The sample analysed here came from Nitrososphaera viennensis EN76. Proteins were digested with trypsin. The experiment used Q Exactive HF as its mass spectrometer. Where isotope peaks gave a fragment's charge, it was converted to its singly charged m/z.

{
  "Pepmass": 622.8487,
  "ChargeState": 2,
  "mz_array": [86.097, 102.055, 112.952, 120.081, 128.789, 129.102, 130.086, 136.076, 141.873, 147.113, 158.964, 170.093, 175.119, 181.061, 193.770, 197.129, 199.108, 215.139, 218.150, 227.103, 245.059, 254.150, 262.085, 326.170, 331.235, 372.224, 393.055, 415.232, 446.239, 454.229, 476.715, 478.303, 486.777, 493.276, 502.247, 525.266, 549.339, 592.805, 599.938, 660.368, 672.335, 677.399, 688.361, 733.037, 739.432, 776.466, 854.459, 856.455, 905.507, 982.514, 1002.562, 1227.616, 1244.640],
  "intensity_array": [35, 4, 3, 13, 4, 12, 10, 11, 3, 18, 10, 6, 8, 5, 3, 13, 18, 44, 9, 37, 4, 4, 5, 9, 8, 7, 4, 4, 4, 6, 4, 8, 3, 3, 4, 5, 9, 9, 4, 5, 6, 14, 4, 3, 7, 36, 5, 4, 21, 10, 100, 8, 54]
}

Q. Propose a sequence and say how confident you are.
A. ELPEVQAFLAK (high)

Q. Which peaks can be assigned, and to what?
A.
y1	147.113
y2	218.150
y3	331.235
y4	478.303
y5	549.339
y6	677.399
y7	776.466
y8	905.507
y9	1002.562
y1-H2O	129.102
y1-NH3	130.086
y6-NH3	660.368
y9-NH3++	493.276
a1	102.055
a2	215.139
int(PE-CO)	199.108
int(PE)	227.103
int(PEV)	326.170
int(VQAF)	446.239
int(PEVQ)	454.229
int(PEVQA)	525.266
int(PEVQAF)	672.335
immonium L/I	86.097
immonium F	120.081

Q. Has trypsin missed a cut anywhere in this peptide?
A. No.

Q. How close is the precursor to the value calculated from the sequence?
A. Referenced to the computed m/z of 622.8479, the error is +1.3 ppm.

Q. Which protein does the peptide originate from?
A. Uncharacterized protein (NVIE_025390, A0A060HJU1), residues 46 to 56.